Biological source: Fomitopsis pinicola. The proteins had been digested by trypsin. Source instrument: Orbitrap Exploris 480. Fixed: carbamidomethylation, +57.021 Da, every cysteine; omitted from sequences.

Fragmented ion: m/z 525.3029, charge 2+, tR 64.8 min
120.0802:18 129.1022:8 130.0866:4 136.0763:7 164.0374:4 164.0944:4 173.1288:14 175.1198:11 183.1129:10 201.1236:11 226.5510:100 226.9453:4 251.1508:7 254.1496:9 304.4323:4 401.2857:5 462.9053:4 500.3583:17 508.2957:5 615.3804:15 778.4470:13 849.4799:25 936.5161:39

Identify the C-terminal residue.
Arginine (R).

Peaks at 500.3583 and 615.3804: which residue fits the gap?
The gap comes to 115.0221. The residue that fits is aspartate (D), residue mass 115.0269.

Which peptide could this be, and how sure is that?
ISAYDVILR
Certainty: 99%
Also possible: n/a

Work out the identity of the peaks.
* 936.5161 = y8
* 849.4799 = y7
* 500.3583 = y4
* 615.3804 = y5
* 173.1288 = a2
* 778.4470 = y6
* 201.1236 = b2
* 175.1198 = y1
* 183.1129 = b2-H2O
* 254.1496 = b3-H2O
* 136.0763 = imm(Y)
* 401.2857 = y3

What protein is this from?
Phosphoribosylaminoimidazole-succinocarboxamide synthase (FOMPIDRAFT_97987, S8E7J6, Fomitopsis schrenkii), residues 42 to 50.